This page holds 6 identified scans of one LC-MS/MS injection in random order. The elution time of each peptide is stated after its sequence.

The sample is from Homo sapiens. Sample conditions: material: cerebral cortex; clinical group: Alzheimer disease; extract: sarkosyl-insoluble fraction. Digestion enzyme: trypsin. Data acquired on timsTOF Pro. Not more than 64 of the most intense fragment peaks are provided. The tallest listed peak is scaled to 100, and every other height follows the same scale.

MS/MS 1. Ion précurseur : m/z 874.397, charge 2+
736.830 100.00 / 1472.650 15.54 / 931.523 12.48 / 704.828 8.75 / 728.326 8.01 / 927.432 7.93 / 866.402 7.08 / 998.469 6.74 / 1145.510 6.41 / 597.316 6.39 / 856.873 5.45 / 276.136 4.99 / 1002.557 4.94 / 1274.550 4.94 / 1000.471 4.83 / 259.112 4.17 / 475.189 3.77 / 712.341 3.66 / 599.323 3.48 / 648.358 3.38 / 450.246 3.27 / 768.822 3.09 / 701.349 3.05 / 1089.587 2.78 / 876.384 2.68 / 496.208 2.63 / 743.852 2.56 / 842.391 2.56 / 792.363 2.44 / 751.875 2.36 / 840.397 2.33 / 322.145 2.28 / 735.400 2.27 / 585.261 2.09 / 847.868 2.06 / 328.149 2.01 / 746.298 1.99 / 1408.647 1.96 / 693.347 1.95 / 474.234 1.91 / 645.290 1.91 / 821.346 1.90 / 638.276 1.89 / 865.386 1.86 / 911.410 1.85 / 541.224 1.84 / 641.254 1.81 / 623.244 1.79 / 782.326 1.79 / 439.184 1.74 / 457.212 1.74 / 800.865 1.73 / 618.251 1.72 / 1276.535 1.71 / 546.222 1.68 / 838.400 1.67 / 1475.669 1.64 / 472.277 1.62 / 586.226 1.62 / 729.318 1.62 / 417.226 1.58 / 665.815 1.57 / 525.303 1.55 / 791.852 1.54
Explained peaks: 259.112 = b2-NH3, 276.136 = b2, 328.149 = int. PTE, 450.246 = y3, 457.212 = b4-NH3, 474.234 = b4, 475.189 = int. PTEM[+15.9949], 546.222 = int. PTEM[+15.9949]A, 585.261 = b5-H2O, 597.316 = y4, 704.828 = y12-CH4SO++, 712.341 = y5, 736.830 = y12++, 791.852 = y13-H2O++, 800.865 = y13++, 821.346 = b7, 840.397 = y6, 842.391 = p-CH4SO++, 865.386 = p-H2O++, 927.432 = y7, 998.469 = y8, 1145.510 = y9, 1274.550 = y10, 1408.647 = y12-CH4SO, 1472.650 = y12
Proposed peptides:
1. FQPTEM[+15.9949]ASQDFFQR (prob. 0.99)
RT: 55.0 min

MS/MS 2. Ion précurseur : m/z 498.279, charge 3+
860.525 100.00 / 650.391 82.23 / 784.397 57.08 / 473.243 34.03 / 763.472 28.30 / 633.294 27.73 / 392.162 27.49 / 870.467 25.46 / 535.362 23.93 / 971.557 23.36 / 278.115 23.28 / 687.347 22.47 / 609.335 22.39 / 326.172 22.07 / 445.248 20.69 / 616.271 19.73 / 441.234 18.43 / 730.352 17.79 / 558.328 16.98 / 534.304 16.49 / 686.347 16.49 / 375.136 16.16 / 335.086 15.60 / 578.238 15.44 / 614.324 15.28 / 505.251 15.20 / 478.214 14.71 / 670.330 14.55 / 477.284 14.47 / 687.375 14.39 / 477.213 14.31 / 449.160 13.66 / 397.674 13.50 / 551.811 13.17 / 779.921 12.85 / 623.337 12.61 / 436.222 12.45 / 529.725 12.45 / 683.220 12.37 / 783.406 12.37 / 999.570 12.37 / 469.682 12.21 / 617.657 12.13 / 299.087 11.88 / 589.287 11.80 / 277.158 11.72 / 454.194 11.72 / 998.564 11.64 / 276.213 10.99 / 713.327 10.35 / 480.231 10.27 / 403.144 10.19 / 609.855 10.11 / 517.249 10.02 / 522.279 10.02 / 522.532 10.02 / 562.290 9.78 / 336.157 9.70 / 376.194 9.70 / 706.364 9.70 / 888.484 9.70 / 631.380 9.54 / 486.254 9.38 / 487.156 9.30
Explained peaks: 277.158 = b2, 326.172 = int. PID, 473.243 = int. PIDF, 535.362 = y4, 551.811 = y9++, 616.271 = b5-NH3, 633.294 = b5, 650.391 = y5, 713.327 = b6-NH3, 730.352 = b6, 763.472 = y6, 860.525 = y7, 971.557 = y8-NH3
Proposed peptides:
1. LYNNQPIDFLKK (prob. 0.99)
RT: 51.4 min

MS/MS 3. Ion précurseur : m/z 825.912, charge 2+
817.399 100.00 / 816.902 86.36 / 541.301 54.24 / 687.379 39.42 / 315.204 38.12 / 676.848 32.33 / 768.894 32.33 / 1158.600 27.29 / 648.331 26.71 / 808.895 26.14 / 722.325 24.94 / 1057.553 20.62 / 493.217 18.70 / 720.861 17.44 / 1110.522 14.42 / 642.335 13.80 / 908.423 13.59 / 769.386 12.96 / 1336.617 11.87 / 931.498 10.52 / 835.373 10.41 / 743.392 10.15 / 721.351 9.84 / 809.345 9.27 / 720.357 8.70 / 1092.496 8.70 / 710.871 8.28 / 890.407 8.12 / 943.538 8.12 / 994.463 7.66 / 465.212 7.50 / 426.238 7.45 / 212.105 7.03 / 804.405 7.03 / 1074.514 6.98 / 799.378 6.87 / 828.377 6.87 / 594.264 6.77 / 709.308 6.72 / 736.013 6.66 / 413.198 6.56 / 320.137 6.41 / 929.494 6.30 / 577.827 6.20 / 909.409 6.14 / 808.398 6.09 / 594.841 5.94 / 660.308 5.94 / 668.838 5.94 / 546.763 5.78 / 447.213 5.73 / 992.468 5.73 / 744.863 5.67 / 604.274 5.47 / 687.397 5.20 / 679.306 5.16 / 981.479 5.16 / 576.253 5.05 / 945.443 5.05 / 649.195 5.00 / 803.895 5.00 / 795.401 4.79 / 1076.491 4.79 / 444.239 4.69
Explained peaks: 212.105 = b2, 315.204 = y3, 426.238 = y4-H2O, 444.239 = y4, 493.217 = b5, 541.301 = y5, 546.763 = b11-H2O++, 576.253 = b6-H2O, 594.264 = b6, 642.335 = y6, 648.331 = y12++, 660.308 = b13-NH3++, 676.848 = y13++, 720.357 = y14++, 722.325 = b7, 743.392 = y7, 768.894 = y15++, 809.345 = b8, 816.902 = p-H2O++, 817.399 = p-NH3++, 890.407 = b9-H2O, 908.423 = b9, 929.494 = y9, 1057.553 = y10, 1092.496 = b11-H2O, 1110.522 = b11, 1158.600 = y11, 1336.617 = b13
Proposed peptides:
1. NPSGHTQSVTTPEPAK (prob. 0.99)
RT: 18.4 min

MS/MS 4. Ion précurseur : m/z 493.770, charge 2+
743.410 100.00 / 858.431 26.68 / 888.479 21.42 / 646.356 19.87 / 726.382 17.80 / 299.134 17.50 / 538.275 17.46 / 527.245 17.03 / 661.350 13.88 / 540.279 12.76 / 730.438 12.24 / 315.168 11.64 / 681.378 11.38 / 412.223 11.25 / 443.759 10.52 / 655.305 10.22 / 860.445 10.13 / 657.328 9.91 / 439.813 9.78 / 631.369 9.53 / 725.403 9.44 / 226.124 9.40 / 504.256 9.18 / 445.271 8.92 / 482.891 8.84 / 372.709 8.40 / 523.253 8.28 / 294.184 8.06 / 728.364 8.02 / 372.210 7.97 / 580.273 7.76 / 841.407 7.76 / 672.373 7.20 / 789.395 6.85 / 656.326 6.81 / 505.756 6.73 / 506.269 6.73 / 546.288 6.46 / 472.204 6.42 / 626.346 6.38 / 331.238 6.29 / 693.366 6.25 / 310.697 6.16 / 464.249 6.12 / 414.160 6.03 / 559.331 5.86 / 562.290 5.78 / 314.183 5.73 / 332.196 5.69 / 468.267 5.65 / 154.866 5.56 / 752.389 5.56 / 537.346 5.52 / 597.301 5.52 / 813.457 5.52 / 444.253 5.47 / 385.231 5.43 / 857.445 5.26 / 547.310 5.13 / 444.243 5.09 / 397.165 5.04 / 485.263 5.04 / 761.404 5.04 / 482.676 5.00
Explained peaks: 226.124 = b2-H2O, 314.183 = y3-H2O, 315.168 = y3-NH3, 332.196 = y3, 372.210 = y7++, 412.223 = int. PSNL, 485.263 = p-NH3++, 540.279 = int. PSNLQ, 559.331 = y5, 597.301 = int. PSNLQG, 646.356 = y6, 725.403 = y7-H2O, 726.382 = y7-NH3, 743.410 = y7, 841.407 = y8-NH3, 858.431 = y8
Proposed peptides:
1. KDPSNLQGK (prob. 0.99)
RT: 24.2 min

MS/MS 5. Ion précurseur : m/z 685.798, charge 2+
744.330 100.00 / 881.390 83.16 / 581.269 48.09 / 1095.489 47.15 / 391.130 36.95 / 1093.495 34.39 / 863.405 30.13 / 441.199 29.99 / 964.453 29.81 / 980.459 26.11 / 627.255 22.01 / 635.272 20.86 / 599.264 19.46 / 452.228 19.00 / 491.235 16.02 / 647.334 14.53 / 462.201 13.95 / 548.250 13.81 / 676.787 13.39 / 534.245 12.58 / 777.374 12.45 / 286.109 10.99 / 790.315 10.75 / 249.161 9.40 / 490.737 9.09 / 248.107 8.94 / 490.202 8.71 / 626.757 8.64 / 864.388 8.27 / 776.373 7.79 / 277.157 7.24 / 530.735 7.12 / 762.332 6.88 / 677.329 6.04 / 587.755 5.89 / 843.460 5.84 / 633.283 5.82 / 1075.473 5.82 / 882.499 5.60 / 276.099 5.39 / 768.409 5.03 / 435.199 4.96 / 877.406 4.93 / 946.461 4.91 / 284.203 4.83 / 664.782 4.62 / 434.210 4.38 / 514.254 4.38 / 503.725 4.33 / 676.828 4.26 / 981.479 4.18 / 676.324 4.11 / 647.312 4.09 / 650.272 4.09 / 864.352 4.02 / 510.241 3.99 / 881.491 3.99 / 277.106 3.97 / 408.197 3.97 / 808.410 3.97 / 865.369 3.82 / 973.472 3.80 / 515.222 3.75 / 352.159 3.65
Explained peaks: 248.107 = a2, 276.099 = b2, 352.159 = int. DVH, 391.130 = b3, 435.199 = y3-NH3, 441.199 = y6++, 452.228 = y3, 462.201 = a4, 490.202 = b4, 490.737 = y7++, 515.222 = int. DVHY, 548.250 = y8++, 581.269 = y4, 599.264 = a5, 626.757 = y9-NH3++, 627.255 = b5, 635.272 = y9++, 676.787 = p-H2O++, 744.330 = y5, 790.315 = b6, 864.352 = y6-NH3, 881.390 = y6, 980.459 = y7, 1095.489 = y8
Proposed peptides:
1. TC[+71.0371]DVHYENYR (prob. 0.99)
RT: 35.6 min

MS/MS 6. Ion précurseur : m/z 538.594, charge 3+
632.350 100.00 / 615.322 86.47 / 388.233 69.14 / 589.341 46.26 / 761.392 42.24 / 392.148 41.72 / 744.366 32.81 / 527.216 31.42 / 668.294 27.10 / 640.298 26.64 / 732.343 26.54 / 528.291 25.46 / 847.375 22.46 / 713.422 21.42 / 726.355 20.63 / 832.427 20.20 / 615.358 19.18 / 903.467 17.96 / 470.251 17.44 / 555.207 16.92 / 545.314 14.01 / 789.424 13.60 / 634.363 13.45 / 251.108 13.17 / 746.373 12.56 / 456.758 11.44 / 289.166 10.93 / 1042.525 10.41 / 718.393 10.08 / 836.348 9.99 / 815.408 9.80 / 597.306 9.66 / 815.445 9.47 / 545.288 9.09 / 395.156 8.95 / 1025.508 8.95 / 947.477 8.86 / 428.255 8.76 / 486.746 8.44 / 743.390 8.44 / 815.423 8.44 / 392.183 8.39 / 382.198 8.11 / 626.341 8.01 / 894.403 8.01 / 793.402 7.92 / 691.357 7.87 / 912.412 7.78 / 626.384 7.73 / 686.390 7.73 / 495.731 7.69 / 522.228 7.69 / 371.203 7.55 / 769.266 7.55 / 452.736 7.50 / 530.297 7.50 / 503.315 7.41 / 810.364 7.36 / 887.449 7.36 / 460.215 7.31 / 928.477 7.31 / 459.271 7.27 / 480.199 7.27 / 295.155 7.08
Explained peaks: 289.166 = y2, 371.203 = y3-NH3, 388.233 = y3, 392.148 = b3, 392.183 = int. DYL, 527.216 = a4, 528.291 = y4-NH3, 545.314 = y4, 555.207 = b4, 615.322 = y5-NH3, 632.350 = y5, 640.298 = a5, 668.294 = b5, 743.390 = y6-H2O, 744.366 = y6-NH3, 761.392 = y6, 815.408 = y7-NH3, 832.427 = y7, 836.348 = b7-NH3, 928.477 = y8-H2O, 1042.525 = y9-NH3
Proposed peptides:
1. FEDYLNAESR[+0.9840]VNR (prob. 0.90)
RT: 49.7 min